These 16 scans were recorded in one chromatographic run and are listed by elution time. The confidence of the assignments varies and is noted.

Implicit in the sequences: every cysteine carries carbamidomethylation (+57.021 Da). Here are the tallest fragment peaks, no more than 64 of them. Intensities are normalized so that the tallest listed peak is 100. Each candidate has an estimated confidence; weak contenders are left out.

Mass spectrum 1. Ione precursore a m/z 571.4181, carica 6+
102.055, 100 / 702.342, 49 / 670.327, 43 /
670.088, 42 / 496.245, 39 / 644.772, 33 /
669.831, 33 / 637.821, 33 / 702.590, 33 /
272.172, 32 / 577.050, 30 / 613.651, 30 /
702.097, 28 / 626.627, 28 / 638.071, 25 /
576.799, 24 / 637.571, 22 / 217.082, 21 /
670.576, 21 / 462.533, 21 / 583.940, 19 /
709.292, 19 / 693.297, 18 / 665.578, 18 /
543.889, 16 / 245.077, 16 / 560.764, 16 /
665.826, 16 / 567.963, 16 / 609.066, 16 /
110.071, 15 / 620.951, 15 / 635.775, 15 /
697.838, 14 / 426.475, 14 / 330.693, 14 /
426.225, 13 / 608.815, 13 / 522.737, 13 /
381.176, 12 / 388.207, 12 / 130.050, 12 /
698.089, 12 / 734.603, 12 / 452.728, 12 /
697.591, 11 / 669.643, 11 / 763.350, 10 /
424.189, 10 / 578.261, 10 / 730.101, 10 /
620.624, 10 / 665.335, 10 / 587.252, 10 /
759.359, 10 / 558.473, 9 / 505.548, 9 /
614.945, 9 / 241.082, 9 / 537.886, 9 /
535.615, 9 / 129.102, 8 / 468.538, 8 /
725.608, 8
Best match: no reliable match

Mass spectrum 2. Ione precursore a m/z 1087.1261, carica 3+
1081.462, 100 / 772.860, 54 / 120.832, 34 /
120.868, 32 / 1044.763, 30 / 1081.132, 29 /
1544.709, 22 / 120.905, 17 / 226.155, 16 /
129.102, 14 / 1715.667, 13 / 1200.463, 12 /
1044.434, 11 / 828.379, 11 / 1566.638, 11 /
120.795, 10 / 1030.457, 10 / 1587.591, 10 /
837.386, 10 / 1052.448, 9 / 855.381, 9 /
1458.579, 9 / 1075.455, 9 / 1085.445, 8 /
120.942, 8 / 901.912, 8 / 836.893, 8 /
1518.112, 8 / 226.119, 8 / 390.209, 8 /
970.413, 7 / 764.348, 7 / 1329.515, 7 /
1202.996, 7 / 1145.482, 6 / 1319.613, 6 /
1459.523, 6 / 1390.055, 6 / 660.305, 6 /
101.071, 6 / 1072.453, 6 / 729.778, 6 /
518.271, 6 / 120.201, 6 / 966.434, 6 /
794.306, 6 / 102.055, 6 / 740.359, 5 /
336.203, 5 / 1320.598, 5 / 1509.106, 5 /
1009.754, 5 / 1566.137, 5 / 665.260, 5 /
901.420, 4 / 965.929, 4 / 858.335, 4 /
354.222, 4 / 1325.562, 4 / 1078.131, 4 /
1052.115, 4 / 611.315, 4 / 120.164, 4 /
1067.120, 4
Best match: CLIGNMEMFKSESQSESTTM[Oxidation]VYENDEPS - 0.20; alternatively KNEHLMRSGQLGM[Oxidation]CNDPCCTTCPSYVK - 0.10
What each peak is, assuming the first: prec-NH3+++ at 1081.46, prec-H2O+++ at 1081.13, y15-NH3 at 1715.67, y10 at 1200.46, b14++ at 828.38, b18++ at 1030.46, y14-NH3 at 1587.59, b13++ at 764.35, b20-H2O++ at 1145.48, imm(Q) at 101.07, b19-NH3++ at 1072.45, imm(E) at 102.06

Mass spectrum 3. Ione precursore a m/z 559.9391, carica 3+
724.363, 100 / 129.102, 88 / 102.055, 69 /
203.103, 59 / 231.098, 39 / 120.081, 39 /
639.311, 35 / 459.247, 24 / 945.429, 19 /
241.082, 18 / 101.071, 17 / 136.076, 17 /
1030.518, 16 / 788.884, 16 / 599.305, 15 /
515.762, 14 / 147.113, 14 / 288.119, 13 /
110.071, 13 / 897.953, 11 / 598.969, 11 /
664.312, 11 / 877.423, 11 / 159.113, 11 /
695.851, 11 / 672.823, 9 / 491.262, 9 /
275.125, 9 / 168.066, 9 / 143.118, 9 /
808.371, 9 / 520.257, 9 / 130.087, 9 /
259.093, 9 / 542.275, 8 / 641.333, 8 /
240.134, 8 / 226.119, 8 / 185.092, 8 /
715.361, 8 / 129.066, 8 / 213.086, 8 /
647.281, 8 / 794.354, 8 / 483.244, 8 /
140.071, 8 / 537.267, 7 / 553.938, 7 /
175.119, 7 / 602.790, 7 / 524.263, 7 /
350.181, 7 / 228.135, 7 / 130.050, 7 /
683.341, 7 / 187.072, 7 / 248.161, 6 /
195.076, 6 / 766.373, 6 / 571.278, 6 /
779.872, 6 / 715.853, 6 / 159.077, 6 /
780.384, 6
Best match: not identified

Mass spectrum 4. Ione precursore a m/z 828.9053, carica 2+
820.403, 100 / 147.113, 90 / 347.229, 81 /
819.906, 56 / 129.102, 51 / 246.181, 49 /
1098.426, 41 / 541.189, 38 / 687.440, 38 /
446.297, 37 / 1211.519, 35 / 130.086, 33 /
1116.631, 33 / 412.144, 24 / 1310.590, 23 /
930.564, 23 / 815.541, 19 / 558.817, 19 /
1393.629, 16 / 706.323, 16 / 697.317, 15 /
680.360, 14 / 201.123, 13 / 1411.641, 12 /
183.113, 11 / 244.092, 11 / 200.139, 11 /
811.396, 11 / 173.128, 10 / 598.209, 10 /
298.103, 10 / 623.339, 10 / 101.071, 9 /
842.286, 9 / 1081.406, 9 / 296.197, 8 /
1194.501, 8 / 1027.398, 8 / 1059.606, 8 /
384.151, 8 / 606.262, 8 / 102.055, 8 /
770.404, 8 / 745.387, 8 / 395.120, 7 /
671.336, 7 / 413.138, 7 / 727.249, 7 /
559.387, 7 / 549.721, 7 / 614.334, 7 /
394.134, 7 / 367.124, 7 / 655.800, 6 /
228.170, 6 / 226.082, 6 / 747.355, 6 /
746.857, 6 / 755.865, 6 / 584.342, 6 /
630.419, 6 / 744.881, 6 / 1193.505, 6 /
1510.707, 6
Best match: unknown

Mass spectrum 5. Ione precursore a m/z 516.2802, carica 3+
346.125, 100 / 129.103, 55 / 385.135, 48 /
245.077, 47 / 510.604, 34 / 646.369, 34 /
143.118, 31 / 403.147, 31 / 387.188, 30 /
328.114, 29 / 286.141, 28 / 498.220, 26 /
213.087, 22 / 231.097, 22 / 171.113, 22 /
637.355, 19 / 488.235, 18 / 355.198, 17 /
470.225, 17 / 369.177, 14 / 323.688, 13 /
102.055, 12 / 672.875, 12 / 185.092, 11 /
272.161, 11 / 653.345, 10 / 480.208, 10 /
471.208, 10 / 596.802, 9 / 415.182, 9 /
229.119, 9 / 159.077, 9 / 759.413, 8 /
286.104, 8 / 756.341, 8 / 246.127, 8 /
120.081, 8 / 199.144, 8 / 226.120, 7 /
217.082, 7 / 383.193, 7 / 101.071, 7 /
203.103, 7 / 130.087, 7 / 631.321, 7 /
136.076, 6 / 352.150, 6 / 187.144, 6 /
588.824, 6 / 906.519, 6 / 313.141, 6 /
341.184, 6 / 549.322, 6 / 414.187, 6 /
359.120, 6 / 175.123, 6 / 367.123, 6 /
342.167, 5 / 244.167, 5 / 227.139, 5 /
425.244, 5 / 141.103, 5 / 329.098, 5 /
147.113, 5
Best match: unassigned

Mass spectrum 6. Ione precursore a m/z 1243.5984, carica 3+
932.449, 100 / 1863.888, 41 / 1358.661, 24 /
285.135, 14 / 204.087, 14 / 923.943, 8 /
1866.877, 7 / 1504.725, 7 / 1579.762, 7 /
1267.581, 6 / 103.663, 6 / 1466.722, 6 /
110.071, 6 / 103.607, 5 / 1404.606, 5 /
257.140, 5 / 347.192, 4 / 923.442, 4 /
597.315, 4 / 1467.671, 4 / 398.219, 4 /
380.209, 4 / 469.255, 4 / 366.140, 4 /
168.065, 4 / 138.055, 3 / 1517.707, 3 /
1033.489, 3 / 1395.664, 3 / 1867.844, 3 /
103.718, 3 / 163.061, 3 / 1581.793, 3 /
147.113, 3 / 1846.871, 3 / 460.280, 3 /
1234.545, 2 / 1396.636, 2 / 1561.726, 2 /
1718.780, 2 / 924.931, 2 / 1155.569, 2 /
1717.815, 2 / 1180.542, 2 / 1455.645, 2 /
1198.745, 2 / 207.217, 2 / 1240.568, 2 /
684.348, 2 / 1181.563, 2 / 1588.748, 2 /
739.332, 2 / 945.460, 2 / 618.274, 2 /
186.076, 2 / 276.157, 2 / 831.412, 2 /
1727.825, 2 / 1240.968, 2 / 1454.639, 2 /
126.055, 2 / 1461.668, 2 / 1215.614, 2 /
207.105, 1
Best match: unassigned

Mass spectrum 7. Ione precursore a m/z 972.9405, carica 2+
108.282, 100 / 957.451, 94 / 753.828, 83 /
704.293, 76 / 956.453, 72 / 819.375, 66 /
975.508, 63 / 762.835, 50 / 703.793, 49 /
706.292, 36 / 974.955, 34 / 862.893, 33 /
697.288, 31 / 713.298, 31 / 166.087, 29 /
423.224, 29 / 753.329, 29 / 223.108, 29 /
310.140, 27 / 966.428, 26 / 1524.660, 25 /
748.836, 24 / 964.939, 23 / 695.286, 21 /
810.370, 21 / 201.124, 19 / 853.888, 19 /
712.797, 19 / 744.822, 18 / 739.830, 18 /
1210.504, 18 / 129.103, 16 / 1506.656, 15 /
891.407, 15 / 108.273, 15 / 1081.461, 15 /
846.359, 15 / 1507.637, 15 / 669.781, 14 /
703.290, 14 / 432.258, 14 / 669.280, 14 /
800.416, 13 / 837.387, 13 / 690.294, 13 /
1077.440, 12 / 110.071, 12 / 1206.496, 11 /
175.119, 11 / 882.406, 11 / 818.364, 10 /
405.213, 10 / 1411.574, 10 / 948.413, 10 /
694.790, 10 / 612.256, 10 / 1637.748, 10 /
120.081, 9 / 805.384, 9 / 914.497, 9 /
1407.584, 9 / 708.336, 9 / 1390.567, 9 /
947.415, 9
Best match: not identified

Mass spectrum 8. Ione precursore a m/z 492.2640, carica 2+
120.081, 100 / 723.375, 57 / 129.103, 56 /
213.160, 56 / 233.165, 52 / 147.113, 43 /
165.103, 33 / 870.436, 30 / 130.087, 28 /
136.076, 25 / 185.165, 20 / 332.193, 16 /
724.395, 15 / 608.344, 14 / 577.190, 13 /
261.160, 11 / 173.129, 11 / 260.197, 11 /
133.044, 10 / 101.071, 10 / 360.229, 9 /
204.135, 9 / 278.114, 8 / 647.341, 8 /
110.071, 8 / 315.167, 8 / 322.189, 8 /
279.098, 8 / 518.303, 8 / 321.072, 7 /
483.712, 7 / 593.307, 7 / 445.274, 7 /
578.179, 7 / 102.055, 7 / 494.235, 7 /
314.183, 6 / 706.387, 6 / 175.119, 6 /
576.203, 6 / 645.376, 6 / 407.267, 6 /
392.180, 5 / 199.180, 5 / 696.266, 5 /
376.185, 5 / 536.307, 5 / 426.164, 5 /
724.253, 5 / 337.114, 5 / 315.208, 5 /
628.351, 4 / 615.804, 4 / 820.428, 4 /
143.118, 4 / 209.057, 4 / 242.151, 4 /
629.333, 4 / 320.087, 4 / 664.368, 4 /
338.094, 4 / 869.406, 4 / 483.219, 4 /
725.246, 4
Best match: LFDYIQGK - 0.98
Elemental formula: C47H70N10O13
Mass error: +1.1 ppm
Explained intensity: 58%
Bond coverage: 7 of 7
Order taken from the database: none
What each peak is: imm(F) at 120.08, y6 at 723.38, y1-H2O at 129.10, a2 at 233.17, y1 at 147.11, y7 at 870.44, y1-NH3 at 130.09, imm(Y) at 136.08, y3 at 332.19, y5 at 608.34, b2 at 261.16, imm(Q) at 101.07, y2 at 204.14, y3-NH3 at 315.17, int(DY) at 279.10, y4 at 445.27, y3-H2O at 314.18, int(DYI) at 392.18, b3 at 376.19, int(FDY) at 426.16, int(IQ) at 242.15

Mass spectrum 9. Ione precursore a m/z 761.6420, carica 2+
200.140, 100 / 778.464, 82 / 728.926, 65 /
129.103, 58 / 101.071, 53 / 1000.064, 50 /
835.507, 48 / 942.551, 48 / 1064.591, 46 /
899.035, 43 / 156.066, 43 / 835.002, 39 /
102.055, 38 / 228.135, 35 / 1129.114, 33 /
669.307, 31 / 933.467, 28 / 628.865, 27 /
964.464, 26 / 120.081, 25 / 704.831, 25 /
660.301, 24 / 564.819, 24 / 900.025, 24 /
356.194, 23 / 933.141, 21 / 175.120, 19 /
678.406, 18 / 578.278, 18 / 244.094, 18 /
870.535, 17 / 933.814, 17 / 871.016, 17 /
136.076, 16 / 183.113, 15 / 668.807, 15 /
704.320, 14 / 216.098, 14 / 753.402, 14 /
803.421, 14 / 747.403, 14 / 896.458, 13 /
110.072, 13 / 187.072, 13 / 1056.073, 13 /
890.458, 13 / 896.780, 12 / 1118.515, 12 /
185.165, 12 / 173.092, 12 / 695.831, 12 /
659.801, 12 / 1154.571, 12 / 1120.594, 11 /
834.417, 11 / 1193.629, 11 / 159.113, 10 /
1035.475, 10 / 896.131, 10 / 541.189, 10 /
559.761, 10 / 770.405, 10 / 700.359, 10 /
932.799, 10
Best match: no confident match

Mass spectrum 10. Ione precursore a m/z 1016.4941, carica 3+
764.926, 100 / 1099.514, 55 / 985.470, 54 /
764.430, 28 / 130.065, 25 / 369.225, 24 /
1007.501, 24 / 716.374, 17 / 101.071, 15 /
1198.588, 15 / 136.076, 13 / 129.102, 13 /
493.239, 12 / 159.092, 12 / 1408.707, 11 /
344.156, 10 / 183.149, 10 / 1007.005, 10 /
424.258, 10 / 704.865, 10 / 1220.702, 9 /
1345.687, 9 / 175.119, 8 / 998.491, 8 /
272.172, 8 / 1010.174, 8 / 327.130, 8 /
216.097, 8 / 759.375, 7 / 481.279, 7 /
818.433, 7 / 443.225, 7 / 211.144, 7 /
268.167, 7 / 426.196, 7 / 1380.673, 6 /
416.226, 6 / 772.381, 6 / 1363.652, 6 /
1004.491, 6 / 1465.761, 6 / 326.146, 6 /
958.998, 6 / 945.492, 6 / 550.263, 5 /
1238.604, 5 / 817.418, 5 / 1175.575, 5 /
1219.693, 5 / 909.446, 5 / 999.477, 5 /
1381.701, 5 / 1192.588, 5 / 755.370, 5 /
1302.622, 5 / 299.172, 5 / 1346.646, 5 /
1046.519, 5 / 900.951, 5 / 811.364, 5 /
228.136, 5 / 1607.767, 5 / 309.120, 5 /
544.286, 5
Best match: no peptide assigned

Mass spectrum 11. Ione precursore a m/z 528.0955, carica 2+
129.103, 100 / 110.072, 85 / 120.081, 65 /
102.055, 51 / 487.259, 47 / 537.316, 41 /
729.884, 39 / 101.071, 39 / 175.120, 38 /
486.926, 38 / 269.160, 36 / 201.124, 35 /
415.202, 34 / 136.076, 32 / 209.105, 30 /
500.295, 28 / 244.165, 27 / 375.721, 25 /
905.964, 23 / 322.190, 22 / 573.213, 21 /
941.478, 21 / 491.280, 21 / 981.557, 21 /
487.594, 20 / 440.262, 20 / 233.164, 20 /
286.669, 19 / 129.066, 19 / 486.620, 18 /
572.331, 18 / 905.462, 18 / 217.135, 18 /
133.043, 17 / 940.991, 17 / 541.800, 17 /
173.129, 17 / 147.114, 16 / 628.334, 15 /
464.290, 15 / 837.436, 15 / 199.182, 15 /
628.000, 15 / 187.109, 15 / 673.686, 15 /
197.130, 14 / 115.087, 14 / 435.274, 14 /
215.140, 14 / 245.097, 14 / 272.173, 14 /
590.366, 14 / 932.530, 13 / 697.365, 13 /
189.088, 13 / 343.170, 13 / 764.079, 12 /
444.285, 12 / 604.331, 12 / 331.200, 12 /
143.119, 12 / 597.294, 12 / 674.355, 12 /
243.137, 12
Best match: no reliable match

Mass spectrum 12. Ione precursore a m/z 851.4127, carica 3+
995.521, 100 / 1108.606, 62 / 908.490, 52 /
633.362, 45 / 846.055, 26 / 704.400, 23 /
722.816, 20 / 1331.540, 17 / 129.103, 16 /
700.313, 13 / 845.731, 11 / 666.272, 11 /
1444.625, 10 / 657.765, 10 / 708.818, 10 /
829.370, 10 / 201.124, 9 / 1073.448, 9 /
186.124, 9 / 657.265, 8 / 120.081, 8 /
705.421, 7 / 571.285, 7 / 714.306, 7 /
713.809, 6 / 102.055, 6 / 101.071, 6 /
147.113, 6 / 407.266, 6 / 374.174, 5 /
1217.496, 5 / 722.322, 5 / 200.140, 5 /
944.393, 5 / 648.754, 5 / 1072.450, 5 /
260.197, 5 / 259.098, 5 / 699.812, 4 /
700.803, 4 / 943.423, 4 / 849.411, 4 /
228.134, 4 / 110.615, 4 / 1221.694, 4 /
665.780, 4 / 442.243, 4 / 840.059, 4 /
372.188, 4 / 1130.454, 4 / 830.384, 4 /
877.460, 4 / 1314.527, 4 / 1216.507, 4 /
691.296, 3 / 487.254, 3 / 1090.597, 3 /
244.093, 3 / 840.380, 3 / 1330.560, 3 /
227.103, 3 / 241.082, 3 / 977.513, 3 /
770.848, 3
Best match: no confident match

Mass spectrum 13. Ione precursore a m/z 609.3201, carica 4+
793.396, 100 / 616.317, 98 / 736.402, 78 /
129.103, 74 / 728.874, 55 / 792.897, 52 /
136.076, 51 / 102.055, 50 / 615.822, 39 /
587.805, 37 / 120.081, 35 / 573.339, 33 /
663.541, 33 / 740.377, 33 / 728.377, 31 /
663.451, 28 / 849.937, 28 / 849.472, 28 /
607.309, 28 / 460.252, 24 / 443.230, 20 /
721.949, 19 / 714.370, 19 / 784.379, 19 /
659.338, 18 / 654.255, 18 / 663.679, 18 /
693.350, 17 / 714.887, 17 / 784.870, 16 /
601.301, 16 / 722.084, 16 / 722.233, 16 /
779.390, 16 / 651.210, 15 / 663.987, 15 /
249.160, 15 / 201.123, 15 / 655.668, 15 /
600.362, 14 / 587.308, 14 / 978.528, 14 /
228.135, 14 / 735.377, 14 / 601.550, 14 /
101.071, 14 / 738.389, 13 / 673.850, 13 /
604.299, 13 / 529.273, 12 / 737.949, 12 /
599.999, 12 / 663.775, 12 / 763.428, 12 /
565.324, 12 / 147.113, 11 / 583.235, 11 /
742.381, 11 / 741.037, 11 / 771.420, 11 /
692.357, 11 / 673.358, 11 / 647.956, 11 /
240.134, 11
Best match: unassigned

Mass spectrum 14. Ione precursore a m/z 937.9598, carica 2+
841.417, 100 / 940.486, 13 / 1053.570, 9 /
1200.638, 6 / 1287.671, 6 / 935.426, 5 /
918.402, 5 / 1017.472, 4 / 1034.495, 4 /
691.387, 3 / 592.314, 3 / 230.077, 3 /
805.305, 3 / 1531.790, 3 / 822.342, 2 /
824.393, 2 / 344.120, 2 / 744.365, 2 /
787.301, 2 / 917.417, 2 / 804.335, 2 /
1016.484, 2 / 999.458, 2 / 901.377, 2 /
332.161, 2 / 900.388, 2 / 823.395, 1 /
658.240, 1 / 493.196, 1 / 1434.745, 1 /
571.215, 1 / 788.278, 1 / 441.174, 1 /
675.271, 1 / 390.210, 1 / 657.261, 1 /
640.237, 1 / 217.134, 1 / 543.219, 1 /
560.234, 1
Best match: none found

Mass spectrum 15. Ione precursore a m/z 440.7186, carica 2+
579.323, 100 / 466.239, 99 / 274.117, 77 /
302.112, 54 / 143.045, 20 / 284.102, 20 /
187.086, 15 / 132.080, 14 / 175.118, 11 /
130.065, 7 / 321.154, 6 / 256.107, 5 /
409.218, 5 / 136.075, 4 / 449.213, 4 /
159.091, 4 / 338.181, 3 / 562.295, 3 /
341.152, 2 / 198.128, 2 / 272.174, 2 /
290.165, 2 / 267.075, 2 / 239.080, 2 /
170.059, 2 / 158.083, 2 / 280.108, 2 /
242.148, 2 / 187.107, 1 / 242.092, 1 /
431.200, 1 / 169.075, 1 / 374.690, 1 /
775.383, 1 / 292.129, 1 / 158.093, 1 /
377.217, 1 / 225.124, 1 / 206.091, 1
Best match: DWIGAYR - 0.95
Elemental formula: C41H57N11O11
Mass error: -1.4 ppm
Explained intensity: 82%
Bond coverage: 5 of 6
Order taken from the database: D1-W2
What each peak is: y5 at 579.32, y4 at 466.24, a2 at 274.12, b2 at 302.11, b2-H2O at 284.10, y1 at 175.12, y2-NH3 at 321.15, y3 at 409.22, imm(Y) at 136.08, y4-NH3 at 449.21, imm(W) at 159.09, y2 at 338.18, y5-NH3 at 562.30, y5++ at 290.17, int(IGA) at 242.15, y6-NH3++ at 374.69, int(GAY) at 292.13, y1-NH3 at 158.09

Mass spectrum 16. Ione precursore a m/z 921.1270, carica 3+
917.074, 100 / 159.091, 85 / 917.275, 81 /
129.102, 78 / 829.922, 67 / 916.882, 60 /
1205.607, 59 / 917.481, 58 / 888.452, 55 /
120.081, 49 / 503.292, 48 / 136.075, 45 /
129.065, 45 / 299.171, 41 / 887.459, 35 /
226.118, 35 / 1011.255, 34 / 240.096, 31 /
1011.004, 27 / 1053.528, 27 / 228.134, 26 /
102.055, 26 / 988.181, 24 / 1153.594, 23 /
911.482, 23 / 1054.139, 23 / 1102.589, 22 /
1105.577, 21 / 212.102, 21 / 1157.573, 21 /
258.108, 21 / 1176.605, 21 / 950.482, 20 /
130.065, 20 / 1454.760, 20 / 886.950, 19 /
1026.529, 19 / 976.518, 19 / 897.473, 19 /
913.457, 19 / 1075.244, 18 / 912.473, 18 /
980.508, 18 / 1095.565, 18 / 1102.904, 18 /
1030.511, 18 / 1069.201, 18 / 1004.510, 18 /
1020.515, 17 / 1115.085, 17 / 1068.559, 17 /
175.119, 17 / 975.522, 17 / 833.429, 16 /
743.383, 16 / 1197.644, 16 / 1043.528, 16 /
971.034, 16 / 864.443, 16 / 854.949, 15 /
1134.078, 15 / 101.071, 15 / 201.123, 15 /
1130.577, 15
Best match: no peptide assigned

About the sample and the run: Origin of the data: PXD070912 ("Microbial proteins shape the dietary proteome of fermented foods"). Recorded for this sample: material: tempeh; extract: SDS lysate, S-Trap tryptic peptides. The peptides result from digestion with trypsin. MS instrument: Orbitrap Exploris 480 | fragmentation: HCD.